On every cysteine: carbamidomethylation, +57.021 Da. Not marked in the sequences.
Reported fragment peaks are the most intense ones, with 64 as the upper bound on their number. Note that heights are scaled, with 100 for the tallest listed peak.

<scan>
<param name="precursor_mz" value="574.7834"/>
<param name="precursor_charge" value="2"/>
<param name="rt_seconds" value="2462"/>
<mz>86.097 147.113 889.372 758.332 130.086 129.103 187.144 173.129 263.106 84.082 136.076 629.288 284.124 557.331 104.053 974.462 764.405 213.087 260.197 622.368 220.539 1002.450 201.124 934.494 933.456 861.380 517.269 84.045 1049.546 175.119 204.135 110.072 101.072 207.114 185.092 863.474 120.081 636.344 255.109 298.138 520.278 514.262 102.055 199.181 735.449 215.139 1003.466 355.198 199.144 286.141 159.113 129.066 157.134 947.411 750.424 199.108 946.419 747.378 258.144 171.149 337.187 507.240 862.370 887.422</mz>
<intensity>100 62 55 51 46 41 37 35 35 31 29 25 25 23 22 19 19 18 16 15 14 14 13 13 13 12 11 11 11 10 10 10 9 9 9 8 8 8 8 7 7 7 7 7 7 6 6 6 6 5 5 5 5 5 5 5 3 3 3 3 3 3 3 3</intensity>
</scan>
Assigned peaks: 84.05 -> imm E-H2O, 84.08 -> imm K-NH3, 86.10 -> imm L/I, 102.06 -> imm E, 104.05 -> imm M, 129.10 -> y1-H2O, 130.09 -> y1-NH3, 147.11 -> y1, 255.11 -> b2-NH3, 260.20 -> y2, 514.26 -> b4, 517.27 -> y8^2, 520.28 -> y4, 629.29 -> b5, 758.33 -> b6, 861.38 -> a7, 889.37 -> b7, 974.46 -> a8, 1002.45 -> b8
Proposed peptide: DRLEDEMIK
Reliability: firm, 99%
Modifications: none | Elemental formula: C47H81N13O18S | Share of listed intensity explained: 53% | Backbone bonds with an ion: 6 of 8 | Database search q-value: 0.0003 | Observed mass: 1147.552 Da

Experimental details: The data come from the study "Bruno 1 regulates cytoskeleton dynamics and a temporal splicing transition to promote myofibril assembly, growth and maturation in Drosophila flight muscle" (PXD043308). Source species: Drosophila melanogaster. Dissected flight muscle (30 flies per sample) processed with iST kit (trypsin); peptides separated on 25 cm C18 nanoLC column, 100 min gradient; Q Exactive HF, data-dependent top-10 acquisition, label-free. Protein digestion was performed with trypsin. Acquired on Q Exactive HF with HCD.